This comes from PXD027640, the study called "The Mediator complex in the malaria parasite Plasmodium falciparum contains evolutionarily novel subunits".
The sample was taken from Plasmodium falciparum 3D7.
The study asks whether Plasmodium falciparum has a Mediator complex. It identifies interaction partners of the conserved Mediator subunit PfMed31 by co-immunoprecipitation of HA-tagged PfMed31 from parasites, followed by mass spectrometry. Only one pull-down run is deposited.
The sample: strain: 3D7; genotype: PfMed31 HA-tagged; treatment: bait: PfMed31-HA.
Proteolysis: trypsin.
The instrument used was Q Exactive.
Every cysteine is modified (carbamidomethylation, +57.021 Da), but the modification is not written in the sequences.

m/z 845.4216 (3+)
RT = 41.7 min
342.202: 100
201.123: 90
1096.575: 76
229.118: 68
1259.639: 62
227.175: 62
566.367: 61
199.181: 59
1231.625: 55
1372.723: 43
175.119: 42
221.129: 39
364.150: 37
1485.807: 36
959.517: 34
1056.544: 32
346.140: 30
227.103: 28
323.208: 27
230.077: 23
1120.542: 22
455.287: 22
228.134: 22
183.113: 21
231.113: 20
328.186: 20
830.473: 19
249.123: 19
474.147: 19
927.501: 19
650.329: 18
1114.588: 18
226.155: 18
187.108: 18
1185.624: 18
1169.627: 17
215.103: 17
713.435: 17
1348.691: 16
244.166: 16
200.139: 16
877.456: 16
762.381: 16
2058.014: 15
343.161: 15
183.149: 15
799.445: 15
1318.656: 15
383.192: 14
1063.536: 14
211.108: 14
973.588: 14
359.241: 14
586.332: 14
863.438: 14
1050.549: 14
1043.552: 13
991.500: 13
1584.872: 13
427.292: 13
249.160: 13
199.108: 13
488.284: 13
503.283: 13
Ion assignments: {"175.12": "y1 +R", "359.24": "y3 +AL", "488.28": "y4 +E", "830.47": "y7 +QTI", "959.52": "y8 +E", "1096.58": "y9 +H", "1259.64": "y10 +Y", "1372.72": "y11 +L", "1485.81": "y12 +L", "1584.87": "y13 +V", "2058.01": "y17", "249.12": "b2 +FT", "364.15": "b3 +D", "231.11": "b2-H2O", "346.14": "b3-H2O", "221.13": "a2", "328.19": "DVL internal", "474.15": "DEND internal"}
ID: FTDLDENDVLLYHEQTIEALR (prob. 99%)
PTMs: none | Chemical formula: C112H172N28O39 | Calculated monoisotopic mass: 2533.2336 Da | Matched intensity: 32% | Bonds covered: 13 of 20 | Protein match: ATP-dependent RNA helicase DDX47, putative (PF3D7_0218400, O96264) | Organism: Plasmodium falciparum | Measured neutral mass: 2533.243 Da